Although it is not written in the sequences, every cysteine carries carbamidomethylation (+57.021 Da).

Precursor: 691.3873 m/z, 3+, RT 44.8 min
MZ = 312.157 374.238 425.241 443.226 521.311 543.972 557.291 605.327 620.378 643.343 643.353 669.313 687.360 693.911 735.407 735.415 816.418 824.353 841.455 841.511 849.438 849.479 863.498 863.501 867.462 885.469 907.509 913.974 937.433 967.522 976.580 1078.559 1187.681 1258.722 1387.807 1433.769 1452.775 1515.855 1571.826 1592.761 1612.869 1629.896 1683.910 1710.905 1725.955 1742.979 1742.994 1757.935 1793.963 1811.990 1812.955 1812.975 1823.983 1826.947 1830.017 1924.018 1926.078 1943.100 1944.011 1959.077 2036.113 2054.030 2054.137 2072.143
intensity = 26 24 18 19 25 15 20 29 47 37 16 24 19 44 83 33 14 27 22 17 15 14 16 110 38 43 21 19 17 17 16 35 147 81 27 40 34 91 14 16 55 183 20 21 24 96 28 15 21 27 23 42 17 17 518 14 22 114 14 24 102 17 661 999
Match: ELSLNEKAPNIKDVFNLK
Estimated probability: 99%
Modified residues: none; Formula: C93H154N24O29; Precursor mass error: +4.2 ppm; Share of listed intensity explained: 67%; From protein: Uncharacterized protein (D1632_13190, A0A3M7L745); Position in protein: 325-342; Taxon: Chryseobacterium nematophagum; Precursor neutral mass: 2071.140 Da
Peak assignments:
2072.143: precursor
1830.017: y16
1629.896: y14
1187.681: y10
1943.100: y17
1742.979: y15
1515.855: y13
735.407: y6
1258.722: y11
1612.869: y14-NH3
620.378: y5
693.911: y12²⁺
885.469: b8
1812.975: y16-NH3
867.462: b8-H2O
1078.559: b10-H2O
1452.775: b13
605.327: b11²⁺
1811.990: y16-H2O
312.157: b3-H2O
521.311: y4
1725.955: y15-NH3
669.313: b6-NH3
374.238: y3
1812.955: b16
1926.078: y17-NH3
841.455: b15-NH3²⁺
557.291: b5
443.226: int. NEKA
425.241: b4-H2O
976.580: y8
863.498: y7

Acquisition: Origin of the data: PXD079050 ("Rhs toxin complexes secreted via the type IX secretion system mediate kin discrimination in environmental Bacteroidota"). Species of origin: Chryseobacterium nematophagum. Proteolysis was carried out with trypsin. MS used: timsTOF HT.